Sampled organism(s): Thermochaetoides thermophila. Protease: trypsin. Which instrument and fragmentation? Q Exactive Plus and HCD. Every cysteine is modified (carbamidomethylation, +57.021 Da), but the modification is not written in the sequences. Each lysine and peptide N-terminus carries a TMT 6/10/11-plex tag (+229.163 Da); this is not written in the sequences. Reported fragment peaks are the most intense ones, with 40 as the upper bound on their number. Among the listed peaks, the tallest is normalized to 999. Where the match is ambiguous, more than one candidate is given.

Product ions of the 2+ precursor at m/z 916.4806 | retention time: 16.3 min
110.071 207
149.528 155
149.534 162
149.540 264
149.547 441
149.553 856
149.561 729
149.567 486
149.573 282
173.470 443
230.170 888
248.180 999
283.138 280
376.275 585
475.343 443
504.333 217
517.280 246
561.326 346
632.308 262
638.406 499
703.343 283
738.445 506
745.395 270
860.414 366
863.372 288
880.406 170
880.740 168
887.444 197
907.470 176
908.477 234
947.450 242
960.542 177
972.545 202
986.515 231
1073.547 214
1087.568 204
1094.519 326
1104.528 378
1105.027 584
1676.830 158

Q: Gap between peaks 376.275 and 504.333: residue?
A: The gap amounts to 128.058; the matching residue is glutamine (Q) at residue mass 128.059.

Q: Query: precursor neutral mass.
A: 1830.947 Da [(m/z − 1.00728) × 2].

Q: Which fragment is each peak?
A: y1 = 376.275 | y2 = 504.333 | y4 = 738.445 | y6 = 972.545 | y7 = 1087.568 | b3 = 517.280 | b5 = 745.395 | b6 = 860.414 | b7 = 947.450 | b8 = 1094.519 | p-H2O^2+ = 907.470 | immonium H = 110.071 | tag ion = 230.170

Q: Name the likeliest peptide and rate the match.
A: SAELDDSFPHQK, secure

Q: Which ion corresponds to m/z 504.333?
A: Ion: y2. m/z: 504.333. Corresponds to the last 2 residues (QK), charge 1+.